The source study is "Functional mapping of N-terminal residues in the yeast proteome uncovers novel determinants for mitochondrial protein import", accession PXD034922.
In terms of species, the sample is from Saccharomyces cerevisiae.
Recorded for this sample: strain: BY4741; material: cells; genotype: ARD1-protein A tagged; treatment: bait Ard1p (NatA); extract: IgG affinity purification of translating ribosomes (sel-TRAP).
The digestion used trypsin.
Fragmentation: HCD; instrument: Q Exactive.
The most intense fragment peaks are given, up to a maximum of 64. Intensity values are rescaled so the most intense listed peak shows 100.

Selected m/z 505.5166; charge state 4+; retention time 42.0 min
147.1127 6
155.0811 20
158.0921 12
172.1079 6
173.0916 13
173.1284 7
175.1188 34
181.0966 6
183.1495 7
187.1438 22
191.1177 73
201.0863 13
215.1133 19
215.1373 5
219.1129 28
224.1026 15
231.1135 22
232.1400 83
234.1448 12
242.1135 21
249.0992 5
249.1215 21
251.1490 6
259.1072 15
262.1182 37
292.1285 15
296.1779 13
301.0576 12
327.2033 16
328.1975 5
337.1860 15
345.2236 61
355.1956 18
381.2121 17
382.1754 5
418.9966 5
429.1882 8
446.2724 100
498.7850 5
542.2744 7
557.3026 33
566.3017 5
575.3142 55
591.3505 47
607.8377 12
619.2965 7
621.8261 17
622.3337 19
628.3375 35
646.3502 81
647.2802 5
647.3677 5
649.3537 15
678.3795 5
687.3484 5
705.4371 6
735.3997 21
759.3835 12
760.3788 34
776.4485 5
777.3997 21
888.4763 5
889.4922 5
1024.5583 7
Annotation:
446.2724,y4
232.1400,y2
646.3502,y6
191.1177,a2
345.2236,y3
575.3142,y5
628.3375,y6-H2O
760.3788,b6
175.1188,y1
557.3026,y5-H2O
219.1129,b2
187.1438,TI-CO internal
242.1135,PGS internal
777.3997,y7
155.0811,PG internal
215.1133,y2-NH3
355.1956,PGSL internal
292.1285,YQ internal
224.1026,PGS-H2O internal
173.0916,AE-CO internal
201.0863,AE internal
158.0921,y1-NH3
759.3835,y7-H2O
429.1882,YQH internal
542.2744,YQHL internal
251.1490,HL internal
566.3017,y11(2+)
215.1373,TI internal
382.1754,b3
328.1975,y3-NH3
888.4763,b7
687.3484,b12(2+)
Proposed sequence: AFYQHLKPGSLMAETIGR - confident, 99%
Molecular formula: C91H143N25O25S; Monoisotopic mass: 2018.0408 Da; Mass error: -1.7 ppm; Explained intensity: 68%; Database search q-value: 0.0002; Precursor neutral mass: 2018.037 Da